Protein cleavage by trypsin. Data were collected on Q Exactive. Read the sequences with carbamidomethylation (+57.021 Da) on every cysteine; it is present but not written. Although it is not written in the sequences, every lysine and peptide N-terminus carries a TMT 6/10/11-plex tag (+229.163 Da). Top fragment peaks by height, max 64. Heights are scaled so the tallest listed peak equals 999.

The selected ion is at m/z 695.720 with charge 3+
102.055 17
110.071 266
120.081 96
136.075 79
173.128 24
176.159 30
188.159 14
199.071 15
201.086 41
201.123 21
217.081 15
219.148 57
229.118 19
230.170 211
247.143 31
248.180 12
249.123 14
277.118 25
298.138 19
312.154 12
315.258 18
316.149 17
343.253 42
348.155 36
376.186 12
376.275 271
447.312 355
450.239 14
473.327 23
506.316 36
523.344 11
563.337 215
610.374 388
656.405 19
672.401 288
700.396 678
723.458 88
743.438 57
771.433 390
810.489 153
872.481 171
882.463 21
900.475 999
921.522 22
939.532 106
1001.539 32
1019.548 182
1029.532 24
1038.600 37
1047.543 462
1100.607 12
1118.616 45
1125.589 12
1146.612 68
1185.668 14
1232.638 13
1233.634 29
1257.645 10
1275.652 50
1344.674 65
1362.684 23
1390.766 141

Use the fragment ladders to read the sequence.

A precursor at m/z 695.720 with charge 3+ means a neutral mass of 2084.138 Da.

y ions, from the C-terminus, starting at water plus a proton (19.018):
y1 376.275: +357.257 = K(+229.16)
y2 447.312: +71.037 = A
y3 610.374: +163.062 = Y
y4 723.458: +113.084 = L/I
y5 810.489: +87.031 = S
y6 939.532: +129.043 = E
y7 1038.600: +99.068 = V
y8 1185.668: +147.068 = F
Intact peptide (MH+) less the final y ion: 899.48 = a gap of unknown composition

b ladder (N-terminus first), start = proton (1.007):
b1 343.253: +342.246 = L/I with the terminal +229.16
b2 506.316: +163.063 = Y
b3 563.337: +57.021 = G
b4 700.396: +137.059 = H
b5 771.433: +71.037 = A
b6 900.475: +129.042 = E
b7 1047.543: +147.068 = F
b8 1146.612: +99.069 = V
b9 1275.652: +129.040 = E
b10 1362.684: +87.032 = S

The assignment is LYGHAEFVESLYAK, and calculation gives its mass as 2084.135 Da. The masses do not tell L from I, so that choice is not read from the ladders.

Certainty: high, 99%
Fragment assignments: 376.28 is y(1), 447.31 is y(2), 610.37 is y(3), 723.46 is y(4), 810.49 is y(5), 939.53 is y(6), 1038.60 is y(7), 1185.67 is y(8), 343.25 is b(1), 506.32 is b(2), 563.34 is b(3), 700.40 is b(4), 771.43 is b(5), 900.48 is b(6), 1047.54 is b(7), 1146.61 is b(8), 1275.65 is b(9), 1362.68 is b(10), 921.52 is y(6)-18, 882.46 is b(6)-18, 1029.53 is b(7)-18, 1257.65 is b(9)-18, 1344.67 is b(10)-18, 315.26 is a(1), 672.40 is a(4), 743.44 is a(5), 872.48 is a(6), 1019.55 is a(7), 1118.62 is a(8), 173.13 is internal SL-28, 199.07 is internal ES-18, 201.09 is internal AE, 201.12 is internal SL, 217.08 is internal ES, 219.15 is internal FV-28, 229.12 is internal VE, 247.14 is internal FV, 249.12 is internal EF-28, 277.12 is internal EF, 298.14 is internal VES-18, 316.15 is internal VES, 348.16 is internal AEF, 376.19 is internal EFV, 102.06 is imm(E), 110.07 is imm(H), 120.08 is imm(F), 136.08 is imm(Y), 230.17 is whole tag